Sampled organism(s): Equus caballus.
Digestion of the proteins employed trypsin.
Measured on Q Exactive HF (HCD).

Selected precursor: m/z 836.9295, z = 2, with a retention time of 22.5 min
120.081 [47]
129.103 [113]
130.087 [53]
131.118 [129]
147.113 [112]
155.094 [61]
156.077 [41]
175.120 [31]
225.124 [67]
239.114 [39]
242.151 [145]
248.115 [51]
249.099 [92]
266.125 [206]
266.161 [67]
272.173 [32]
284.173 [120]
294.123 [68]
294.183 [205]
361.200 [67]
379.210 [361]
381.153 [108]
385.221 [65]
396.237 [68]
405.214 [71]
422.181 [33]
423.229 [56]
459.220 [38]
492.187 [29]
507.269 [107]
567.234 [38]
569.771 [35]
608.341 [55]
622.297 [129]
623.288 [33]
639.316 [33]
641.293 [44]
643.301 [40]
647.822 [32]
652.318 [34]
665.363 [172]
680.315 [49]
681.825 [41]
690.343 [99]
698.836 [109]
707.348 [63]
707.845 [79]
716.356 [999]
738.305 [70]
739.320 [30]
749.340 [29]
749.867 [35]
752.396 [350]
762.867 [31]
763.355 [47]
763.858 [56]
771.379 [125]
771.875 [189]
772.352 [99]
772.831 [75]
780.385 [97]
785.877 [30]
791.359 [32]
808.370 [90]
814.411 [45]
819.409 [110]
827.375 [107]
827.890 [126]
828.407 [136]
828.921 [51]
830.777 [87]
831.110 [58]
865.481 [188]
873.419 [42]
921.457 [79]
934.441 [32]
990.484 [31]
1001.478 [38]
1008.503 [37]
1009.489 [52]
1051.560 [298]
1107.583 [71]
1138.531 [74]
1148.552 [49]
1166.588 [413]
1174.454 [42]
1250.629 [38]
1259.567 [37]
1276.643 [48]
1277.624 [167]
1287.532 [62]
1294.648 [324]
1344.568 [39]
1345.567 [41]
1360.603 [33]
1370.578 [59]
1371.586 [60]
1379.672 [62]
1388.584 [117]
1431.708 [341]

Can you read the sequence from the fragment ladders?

Neutral precursor mass: 1671.844 Da, from m/z 836.9295 at charge 2+.

y series read C-terminus first; origin at water plus a proton (19.018):
y1 147.113: +128.095 = K
y2 294.183: +147.070 = F
y3 423.229: +129.046 = E
y4 608.341: +185.112 = K(+57.02)
y5 665.363: +57.022 = G
y6 752.396: +87.033 = S
y7 865.481: +113.085 = L/I
y8 1051.560: +186.079 = W
y9 1166.588: +115.028 = D
y10 1294.648: +128.060 = Q
y11 1431.708: +137.060 = H
From the final y ion to the full peptide (MH+): 241.14 = perhaps L/I + Q (order unknown)

With a proton (1.007) as the starting point, the b ladder from the N-terminus reads:
b2 242.151: +241.144 = perhaps L/I + Q (order unknown)
b3 379.210: +137.059 = H
b4 507.269: +128.059 = Q
b5 622.297: +115.028 = D
b6 808.370: +186.073 = W
b7 921.457: +113.087 = L/I
b8 1008.503: +87.046 = S
b10 1250.629: +242.126 = perhaps E + L/I, or K + N (order unknown)
b11 1379.672: +129.043 = E
MH+ less water exceeds the last b ion by 275.17, corresponding to perhaps F + K (order unknown)

From these steps alone: (241.144 Da)HQDWLSGK(+57.02)EFK. Leu and Ile weigh the same, so both are written L.

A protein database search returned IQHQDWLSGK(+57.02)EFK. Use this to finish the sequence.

Gap 241.144 -> IQ (241.143)
The whole peptide comes to 1671.837 Da, against 1671.844 measured.

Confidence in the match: good, 90%
Assigned peaks:
  716.356 y11 2+
  1166.588 y9
  379.210 b3
  752.396 y6
  1431.708 y11
  1294.648 y10
  1051.560 y8
  266.125 int QH
  294.183 y2
  771.875 y12-NH3 2+
  865.481 y7
  665.363 y5
  1277.624 y10-NH3
  242.151 b2
  828.407 parent-NH3 2+
  622.297 b5
  771.379 y12-H2O 2+
  129.103 y1-H2O
  147.113 y1
  381.153 int HQD
  507.269 b4
  690.343 b11 2+
  780.385 y12 2+
  808.370 b6
  921.457 b7
  707.845 y11-NH3 2+
  405.214 y3-H2O
  225.124 b2-NH3
  361.200 b3-H2O
  707.348 y11-H2O 2+
  1379.672 b11
  423.229 y3
  608.341 y4
  130.087 y1-NH3
  1276.643 y10-H2O
  120.081 imm F
  681.825 b11-NH3 2+
  459.220 int SGK(+57.02)E
  1250.629 b10
  567.234 int HQDW
  1008.503 b8
  639.316 y10-NH3 2+
  647.822 y10 2+
  791.359 b6-NH3
  990.484 b8-H2O